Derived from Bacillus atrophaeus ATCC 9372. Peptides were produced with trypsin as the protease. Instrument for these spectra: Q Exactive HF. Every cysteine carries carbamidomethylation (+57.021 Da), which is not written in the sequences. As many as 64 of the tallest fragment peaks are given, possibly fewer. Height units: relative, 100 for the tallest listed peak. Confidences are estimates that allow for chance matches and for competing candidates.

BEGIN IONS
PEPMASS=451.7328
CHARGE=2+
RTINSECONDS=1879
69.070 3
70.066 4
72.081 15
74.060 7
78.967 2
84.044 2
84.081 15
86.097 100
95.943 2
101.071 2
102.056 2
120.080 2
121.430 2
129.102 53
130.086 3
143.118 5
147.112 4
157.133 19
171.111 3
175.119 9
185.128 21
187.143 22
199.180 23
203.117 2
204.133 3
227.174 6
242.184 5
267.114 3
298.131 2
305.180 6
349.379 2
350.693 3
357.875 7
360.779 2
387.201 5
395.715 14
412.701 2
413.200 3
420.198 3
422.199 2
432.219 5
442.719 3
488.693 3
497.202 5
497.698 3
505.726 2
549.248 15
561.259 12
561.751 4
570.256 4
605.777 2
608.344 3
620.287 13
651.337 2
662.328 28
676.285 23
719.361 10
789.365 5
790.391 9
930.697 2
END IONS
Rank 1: ILDEGAER
Assignment confidence: firm
Formula: C37H63N11O15; Backbone bonds with an ion: 5 of 7; Protein match: Tryptophan--tRNA ligase (trpS, A0ABN3Z9P5); Species: Bacillus atrophaeus; Measured neutral mass: 901.451 Da
Explained peaks: 84.044 [imm(E-H2O)], 86.097 [imm(L/I)], 175.119 [y1], 199.180 [a2], 227.174 [b2], 432.219 [y4], 442.719 [p-H2O 2+], 561.259 [y5], 676.285 [y6], 789.365 [y7]